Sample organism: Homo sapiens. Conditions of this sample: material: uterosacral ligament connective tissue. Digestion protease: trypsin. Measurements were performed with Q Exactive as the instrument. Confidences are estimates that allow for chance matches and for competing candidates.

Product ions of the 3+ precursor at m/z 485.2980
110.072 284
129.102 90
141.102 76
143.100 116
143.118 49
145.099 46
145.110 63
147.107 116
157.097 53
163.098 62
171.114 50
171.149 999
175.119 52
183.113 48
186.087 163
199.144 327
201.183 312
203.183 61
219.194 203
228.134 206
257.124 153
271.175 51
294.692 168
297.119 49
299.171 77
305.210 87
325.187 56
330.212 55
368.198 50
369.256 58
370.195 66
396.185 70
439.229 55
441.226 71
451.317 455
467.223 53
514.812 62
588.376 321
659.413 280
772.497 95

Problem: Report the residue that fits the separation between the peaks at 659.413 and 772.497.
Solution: The spacing comes out at 113.084. That corresponds to leucine or isoleucine (L/I), residue mass 113.084.

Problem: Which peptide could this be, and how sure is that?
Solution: {"VVAGVANALAHK[iTRAQ8plex]": "high"}

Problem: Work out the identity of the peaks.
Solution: {"a2": 171.149, "y1": 451.317, "b2": 199.144, "y2": 588.376, "imm H": 110.072, "y3": 659.413, "int VAG": 228.134, "y2(2+)": 294.692, "int AN": 186.087, "int ANA": 257.124, "y4": 772.497, "int GV-28": 129.102, "whole tag": 305.210, "int NAL": 299.171, "y7(2+)": 514.812, "y3(2+)": 330.212, "int GV": 157.097, "int VA": 171.114, "int VA-28": 143.118}

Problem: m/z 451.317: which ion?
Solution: At m/z 451.317 the ion is y1, which denotes the last residue (K), charge 1+.